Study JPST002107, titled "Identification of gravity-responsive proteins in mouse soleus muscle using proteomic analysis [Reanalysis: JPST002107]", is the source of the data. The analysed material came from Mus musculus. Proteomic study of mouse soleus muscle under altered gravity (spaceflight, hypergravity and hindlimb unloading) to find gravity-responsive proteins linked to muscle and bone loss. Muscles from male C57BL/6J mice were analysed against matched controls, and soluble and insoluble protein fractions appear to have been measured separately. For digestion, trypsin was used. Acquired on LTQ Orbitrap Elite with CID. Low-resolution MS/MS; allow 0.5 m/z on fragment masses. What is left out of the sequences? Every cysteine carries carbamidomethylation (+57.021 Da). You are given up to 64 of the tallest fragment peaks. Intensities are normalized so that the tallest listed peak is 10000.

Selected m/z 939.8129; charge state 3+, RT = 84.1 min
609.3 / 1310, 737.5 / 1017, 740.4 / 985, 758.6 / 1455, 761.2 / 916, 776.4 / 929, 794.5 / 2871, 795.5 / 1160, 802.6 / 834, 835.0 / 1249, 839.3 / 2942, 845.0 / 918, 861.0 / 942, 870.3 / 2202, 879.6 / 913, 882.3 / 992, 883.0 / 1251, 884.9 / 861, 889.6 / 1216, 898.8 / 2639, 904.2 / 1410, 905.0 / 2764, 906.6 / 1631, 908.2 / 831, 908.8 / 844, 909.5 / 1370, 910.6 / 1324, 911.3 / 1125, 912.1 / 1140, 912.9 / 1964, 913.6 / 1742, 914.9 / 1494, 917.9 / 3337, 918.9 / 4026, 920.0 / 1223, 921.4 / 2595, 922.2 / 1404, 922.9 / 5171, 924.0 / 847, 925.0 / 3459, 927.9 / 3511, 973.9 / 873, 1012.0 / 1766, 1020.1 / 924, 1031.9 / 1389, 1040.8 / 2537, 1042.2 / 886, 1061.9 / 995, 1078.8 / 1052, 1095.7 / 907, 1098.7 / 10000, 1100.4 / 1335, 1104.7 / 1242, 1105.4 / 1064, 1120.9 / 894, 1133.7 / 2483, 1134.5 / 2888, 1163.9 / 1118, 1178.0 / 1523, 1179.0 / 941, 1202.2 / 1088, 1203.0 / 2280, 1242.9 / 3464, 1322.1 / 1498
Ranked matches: {"LMPLLRQEELESVEAGVQGGAFEGTR isolated at M+1": "65%", "VKPLLQVTRQEEEM[Oxidation]QAKEEEMQK": "5%", "none of these": "30%"}
Annotation under the best match:
609.3 / 1310 = y(5), 737.5 / 1017 = y(7), 740.4 / 985 = ?, 758.6 / 1455 = ?, 761.2 / 916 = ?, 776.4 / 929 = y(8)-18, 794.5 / 2871 = y(8), 795.5 / 1160 = y(8) isotope, 802.6 / 834 = ?, 835.0 / 1249 = ?, 839.3 / 2942 = ?, 845.0 / 918 = ?, 861.0 / 942 = ?, 870.3 / 2202 = b(15)^2, 879.6 / 913 = ?, 882.3 / 992 = ?, 883.0 / 1251 = ?, 884.9 / 861 = ?, 889.6 / 1216 = ?, 898.8 / 2639 = b(16)^2, 904.2 / 1410 = ?, 905.0 / 2764 = ?, 906.6 / 1631 = ?, 908.2 / 831 = ?, 908.8 / 844 = ?, 909.5 / 1370 = ?, 910.6 / 1324 = ?, 911.3 / 1125 = ?, 912.1 / 1140 = ?, 912.9 / 1964 = ?, 913.6 / 1742 = ?, 914.9 / 1494 = ?, 917.9 / 3337 = ?, 918.9 / 4026 = y(18)^2, 920.0 / 1223 = ?, 921.4 / 2595 = ?, 922.2 / 1404 = ?, 922.9 / 5171 = ?, 924.0 / 847 = ?, 925.0 / 3459 = ?, 927.9 / 3511 = ?, 973.9 / 873 = ?, 1012.0 / 1766 = b(18)^2, 1020.1 / 924 = ?, 1031.9 / 1389 = ?, 1040.8 / 2537 = b(19)^2, 1042.2 / 886 = ?, 1061.9 / 995 = ?, 1078.8 / 1052 = ?, 1095.7 / 907 = ?, 1098.7 / 10000 = ?, 1100.4 / 1335 = ?, 1104.7 / 1242 = b(21)^2, 1105.4 / 1064 = ?, 1120.9 / 894 = ?, 1133.7 / 2483 = ?, 1134.5 / 2888 = ?, 1163.9 / 1118 = ?, 1178.0 / 1523 = ?, 1179.0 / 941 = ?, 1202.2 / 1088 = ?, 1203.0 / 2280 = ?, 1242.9 / 3464 = b(23)^2, 1322.1 / 1498 = ?